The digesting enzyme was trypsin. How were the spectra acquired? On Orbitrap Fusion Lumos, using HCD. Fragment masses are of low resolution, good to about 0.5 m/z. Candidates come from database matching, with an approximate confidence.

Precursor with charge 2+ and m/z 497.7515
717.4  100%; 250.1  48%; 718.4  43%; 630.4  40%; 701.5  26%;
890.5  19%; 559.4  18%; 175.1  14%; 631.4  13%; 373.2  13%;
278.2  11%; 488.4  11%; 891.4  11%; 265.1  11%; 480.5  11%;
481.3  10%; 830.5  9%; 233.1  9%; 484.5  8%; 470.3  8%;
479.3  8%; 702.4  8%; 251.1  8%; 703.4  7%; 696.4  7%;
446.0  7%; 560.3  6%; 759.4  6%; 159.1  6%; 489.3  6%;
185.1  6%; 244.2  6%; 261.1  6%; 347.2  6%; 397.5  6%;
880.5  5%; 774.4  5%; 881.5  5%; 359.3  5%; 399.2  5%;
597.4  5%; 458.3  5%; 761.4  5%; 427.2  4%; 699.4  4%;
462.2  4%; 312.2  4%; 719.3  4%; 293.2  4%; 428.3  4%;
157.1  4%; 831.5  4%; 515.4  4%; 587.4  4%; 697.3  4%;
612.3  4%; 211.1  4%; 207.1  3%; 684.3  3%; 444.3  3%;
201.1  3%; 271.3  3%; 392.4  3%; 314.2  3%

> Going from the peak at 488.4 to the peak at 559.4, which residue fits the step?
Gap: 71.0 | Match: alanine (A) | Residue mass: 71.0

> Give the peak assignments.
  175.1 y(1) +R
  373.2 y(3) +VV
  488.4 y(4) +D
  559.4 y(5) +A
  630.4 y(6) +A
  717.4 y(7) +S
  359.3 y(7)++
  880.5 y(8) +Y
  278.2 b(2) +NY
  157.1 y(1)-H2O
  470.3 y(4)-H2O
  612.3 y(6)-H2O
  699.4 y(7)-H2O
  261.1 b(2)-NH3
  347.2 b(3)-H2O
  250.1 a(2)
  560.3 y(5) isotope
  631.4 y(6) isotope
  718.4 y(7) isotope

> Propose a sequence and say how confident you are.
NYSAADVVR
Probability correct: 0.99

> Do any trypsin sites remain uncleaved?
No missed cleavages.

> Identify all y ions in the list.
y1, y3, y4, y5, y6, y7 and y8.